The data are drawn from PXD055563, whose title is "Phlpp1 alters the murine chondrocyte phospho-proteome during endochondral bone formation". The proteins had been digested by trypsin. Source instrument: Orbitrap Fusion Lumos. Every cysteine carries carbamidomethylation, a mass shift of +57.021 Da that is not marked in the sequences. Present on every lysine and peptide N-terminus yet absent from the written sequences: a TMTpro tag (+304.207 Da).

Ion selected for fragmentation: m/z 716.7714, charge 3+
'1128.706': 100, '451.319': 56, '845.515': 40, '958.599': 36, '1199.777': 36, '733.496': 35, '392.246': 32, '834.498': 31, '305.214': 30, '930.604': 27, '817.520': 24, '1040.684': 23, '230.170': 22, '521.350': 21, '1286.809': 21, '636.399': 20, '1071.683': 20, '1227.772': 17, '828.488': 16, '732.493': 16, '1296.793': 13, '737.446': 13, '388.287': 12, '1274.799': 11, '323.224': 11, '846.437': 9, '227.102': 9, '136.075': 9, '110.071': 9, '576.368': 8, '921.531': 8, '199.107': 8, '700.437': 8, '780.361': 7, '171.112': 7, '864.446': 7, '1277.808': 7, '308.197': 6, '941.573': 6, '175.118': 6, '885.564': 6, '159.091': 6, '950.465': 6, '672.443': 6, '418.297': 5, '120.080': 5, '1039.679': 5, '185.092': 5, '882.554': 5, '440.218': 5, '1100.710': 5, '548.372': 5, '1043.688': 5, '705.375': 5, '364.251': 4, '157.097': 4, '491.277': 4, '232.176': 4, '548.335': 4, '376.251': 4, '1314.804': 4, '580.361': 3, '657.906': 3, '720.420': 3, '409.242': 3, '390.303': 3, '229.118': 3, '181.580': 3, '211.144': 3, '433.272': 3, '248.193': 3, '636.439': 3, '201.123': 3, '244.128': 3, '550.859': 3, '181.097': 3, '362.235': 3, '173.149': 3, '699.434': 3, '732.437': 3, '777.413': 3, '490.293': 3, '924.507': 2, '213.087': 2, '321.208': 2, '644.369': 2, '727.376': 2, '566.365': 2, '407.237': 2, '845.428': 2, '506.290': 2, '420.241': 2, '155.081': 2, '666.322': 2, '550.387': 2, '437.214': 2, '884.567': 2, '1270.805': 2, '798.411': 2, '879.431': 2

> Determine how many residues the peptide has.
It contains 15 residues.

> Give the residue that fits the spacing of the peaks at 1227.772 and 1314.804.
Taking the difference yields 87.032, in agreement with serine (S), residue mass 87.032.

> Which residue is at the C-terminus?
K (lysine).

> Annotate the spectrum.
157.097 GV internal; 171.112 LG internal; 181.097 PT-18 internal; 185.092 SP internal; 199.107 PT internal; 244.128 GVS internal; 305.214 cleaved tag; 409.242 y5-17^2+; 451.319 y1; 548.335 y2-17; 636.399 y3; 644.369 b3-17; 657.906 b10^2+; 720.420 y4-17; 732.437 b4; 737.446 y4; 817.520 a5; 828.488 b5-17; 834.498 y5; 845.515 b5; 921.531 y6; 930.604 a6; 941.573 b6-17; 958.599 b6; 1043.688 a7; 1071.683 b7; 1100.710 a8; 1128.706 b8; 1199.777 a9; 1227.772 b9; 1286.809 a10; 1296.793 b10-18; 1314.804 b10

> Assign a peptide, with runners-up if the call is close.
REAALILGVSPTANK
Probability correct: 99%

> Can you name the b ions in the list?
b4, b5, b6, b7, b8, b9 and b10.

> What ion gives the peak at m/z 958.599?
At m/z 958.599 the ion is b6, which denotes the first 6 residues (REAALI), charge 1+.

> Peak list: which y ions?
y1, y3, y4, y5 and y6.